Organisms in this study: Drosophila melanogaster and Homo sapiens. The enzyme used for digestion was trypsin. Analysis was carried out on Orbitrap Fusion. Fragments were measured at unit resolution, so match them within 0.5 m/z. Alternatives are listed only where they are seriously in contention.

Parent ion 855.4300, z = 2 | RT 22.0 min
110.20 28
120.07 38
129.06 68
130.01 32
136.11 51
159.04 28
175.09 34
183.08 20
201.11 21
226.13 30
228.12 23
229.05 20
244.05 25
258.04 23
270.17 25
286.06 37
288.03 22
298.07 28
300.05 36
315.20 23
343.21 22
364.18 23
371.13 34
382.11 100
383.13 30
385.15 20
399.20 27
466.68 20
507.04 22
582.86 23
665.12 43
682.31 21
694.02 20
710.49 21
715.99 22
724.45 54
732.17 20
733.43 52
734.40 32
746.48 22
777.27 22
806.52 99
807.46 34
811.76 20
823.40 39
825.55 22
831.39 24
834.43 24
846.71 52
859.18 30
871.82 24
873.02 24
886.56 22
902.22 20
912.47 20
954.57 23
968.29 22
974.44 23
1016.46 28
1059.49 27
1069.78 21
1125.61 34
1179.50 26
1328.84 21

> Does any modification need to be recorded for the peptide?
No.

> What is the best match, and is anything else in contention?
IMHPQEDLSLEELR (0.99)

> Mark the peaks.
110.20: immonium H, 175.09: y1, 270.17: y2-H2O, 288.03: y2, 364.18: b3-H2O, 382.11: b3, 383.13: b3 13C, 399.20: y3-H2O, 582.86: b10++, 665.12: y11++, 733.43: y12++, 746.48: y6, 834.43: b7-NH3, 846.71: precursor-H2O++, 859.18: y7, 974.44: y8, 1328.84: y11

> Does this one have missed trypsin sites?
It has none.

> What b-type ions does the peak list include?
b3 and b10.

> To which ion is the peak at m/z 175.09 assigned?
m/z: 175.09 | Ion: y1 | Description: the last residue (R), charge 1+